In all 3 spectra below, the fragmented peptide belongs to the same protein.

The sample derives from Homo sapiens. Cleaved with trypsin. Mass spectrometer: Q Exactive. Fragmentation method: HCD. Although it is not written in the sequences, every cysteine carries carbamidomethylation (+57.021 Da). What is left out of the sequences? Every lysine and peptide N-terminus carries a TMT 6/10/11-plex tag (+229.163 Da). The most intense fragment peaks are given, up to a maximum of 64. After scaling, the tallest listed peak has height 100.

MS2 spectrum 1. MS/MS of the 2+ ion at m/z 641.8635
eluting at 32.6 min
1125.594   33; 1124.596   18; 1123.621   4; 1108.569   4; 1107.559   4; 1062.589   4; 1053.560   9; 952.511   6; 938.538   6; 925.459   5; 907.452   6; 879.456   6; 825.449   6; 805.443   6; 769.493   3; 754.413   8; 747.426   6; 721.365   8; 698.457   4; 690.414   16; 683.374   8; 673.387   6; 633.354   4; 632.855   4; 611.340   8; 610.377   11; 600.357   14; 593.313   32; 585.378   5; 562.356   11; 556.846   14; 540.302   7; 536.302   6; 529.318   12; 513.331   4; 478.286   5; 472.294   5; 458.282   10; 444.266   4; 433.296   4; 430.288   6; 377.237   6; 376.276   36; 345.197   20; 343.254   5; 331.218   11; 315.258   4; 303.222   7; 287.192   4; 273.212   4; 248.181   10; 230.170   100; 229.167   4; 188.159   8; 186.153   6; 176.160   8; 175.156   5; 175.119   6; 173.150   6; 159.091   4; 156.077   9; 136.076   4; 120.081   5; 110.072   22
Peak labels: 376.276 = y1, 536.302 = y2, 683.374 = y3, 754.413 = y4, 825.449 = y5, 938.538 = y6, 345.197 = b1, 458.282 = b2, 529.318 = b3, 600.357 = b4, 747.426 = b5, 907.452 = b6, 430.288 = a2, 879.456 = a6, 632.855 = precursor-H2O^2+, 633.354 = precursor-NH3^2+, 120.081 = imm. F, 230.170 = tag ion
Hits:
  DLAAFCK, probability 99%

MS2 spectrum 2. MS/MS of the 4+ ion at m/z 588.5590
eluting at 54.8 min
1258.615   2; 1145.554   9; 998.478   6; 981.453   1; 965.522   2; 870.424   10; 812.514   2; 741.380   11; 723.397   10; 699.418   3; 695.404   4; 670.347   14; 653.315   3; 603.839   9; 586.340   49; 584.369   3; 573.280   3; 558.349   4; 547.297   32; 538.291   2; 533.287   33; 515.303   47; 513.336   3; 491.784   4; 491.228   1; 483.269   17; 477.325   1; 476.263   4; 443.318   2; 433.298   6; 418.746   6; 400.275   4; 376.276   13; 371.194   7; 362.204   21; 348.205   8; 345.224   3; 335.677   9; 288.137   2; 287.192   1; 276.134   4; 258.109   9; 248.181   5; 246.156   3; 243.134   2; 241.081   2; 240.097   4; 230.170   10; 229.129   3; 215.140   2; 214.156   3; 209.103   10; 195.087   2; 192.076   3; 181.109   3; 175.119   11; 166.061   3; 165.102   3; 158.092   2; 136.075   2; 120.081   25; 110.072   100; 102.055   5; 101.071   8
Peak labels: 175.119 = y1, 246.156 = y2, 345.224 = y3, 476.263 = y4, 533.287 = y5, 670.347 = y6, 335.677 = y6^2+, 741.380 = y7, 371.194 = y7^2+, 870.424 = y8, 998.478 = y9, 1145.554 = y10, 573.280 = y10^2+, 287.192 = b1, 400.275 = b2, 515.303 = b3, 586.340 = b4, 723.397 = b5, 362.204 = b5^2+, 418.746 = b6^2+, 965.522 = b7, 483.269 = b7^2+, 547.297 = b8^2+, 603.839 = b9^2+, 158.092 = y1-NH3, 229.129 = y2-NH3, 653.315 = y6-NH3, 981.453 = y9-NH3, 491.228 = y9-NH3^2+, 538.291 = b8-H2O^2+, 558.349 = a4, 695.404 = a5, 181.109 = AH-CO internal, 195.087 = HG internal, 209.103 = AH internal, 215.140 = LE-CO internal, 240.097 = EQ-H2O internal, 243.134 = LE internal, 258.109 = EQ internal, 276.134 = FQ internal, 288.137 = GMV internal, 101.071 = imm. Q, 102.055 = imm. E, 110.072 = imm. H, 120.081 = imm. F, 230.170 = tag ion
Hits:
  GLDAHLEQIFQEAHGMVAR, probability 99%

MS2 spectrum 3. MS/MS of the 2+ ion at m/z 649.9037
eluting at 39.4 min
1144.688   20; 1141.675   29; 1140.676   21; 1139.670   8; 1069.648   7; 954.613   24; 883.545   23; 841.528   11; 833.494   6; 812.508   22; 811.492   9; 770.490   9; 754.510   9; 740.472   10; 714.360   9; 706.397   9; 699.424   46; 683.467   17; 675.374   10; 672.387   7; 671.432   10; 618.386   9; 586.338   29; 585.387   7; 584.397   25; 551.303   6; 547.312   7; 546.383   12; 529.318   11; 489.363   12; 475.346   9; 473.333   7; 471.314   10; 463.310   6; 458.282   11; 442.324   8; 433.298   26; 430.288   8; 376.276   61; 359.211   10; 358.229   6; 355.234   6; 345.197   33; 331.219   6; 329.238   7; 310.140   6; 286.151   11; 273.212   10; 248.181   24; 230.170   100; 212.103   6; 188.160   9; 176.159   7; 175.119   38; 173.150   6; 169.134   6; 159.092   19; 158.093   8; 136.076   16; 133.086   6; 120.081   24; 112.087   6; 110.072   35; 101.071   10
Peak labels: 175.119 = y1, 770.490 = y7, 841.528 = y8, 954.613 = y9, 345.197 = b1, 458.282 = b2, 529.318 = b3, 586.338 = b4, 699.424 = b5, 812.508 = b6, 883.545 = b7, 158.093 = y1-NH3, 286.151 = y2-NH3, 430.288 = a2, 671.432 = a5, 355.234 = LAGI internal, 101.071 = imm. Q, 112.087 = imm. R-NH3, 230.170 = tag ion
Hits:
  DLAGIIAIQR, probability 99%
Apparently also in the isolation window: ALGIVATTGVGTEIGK, charge 3, m/z 649.06; its peaks: 376.276 = y1, 433.298 = y2, 471.314 = b3, 546.383 = y3, 584.397 = b4, 683.467 = b5, 833.494 = y6

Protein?
Spectrin beta chain, erythrocytic (SPTB, P11277).